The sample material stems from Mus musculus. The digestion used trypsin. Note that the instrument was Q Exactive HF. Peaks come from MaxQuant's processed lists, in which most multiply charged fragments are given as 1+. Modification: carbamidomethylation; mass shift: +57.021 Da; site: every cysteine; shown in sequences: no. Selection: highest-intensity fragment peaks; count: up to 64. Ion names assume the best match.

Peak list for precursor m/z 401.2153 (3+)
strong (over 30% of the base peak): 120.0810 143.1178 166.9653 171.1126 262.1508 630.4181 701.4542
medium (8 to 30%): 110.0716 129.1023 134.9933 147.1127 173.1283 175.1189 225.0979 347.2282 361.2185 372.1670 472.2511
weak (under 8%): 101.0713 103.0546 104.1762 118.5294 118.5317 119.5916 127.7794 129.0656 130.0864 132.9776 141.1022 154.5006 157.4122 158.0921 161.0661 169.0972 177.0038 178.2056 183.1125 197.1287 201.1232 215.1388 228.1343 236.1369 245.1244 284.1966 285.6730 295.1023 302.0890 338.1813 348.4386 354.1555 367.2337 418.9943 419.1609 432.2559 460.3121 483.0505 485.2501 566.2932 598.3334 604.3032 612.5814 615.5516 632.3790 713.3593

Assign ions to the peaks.
101.0713 -> Imm-Q; 110.0716 -> Imm-H; 120.0810 -> Imm-F; 158.0921 -> y1-NH3; 175.1189 -> y1; 236.1369 -> y4-H2O++; 245.1244 -> y2-NH3; 262.1508 -> y2; 338.1813 -> internal SHL; 354.1555 -> b3-H2O; 361.2185 -> y3; 372.1670 -> b3; 472.2511 -> y4-NH3; 485.2501 -> b4; 598.3334 -> b5; 604.3032 -> y5; 713.3593 -> b6

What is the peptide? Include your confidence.
FSHLLDQVSR
P(correct): 99%

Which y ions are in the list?
y1, y2, y3 and y5.

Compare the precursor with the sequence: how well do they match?
Against the calculated m/z of 401.2157, the error is -0.9 ppm.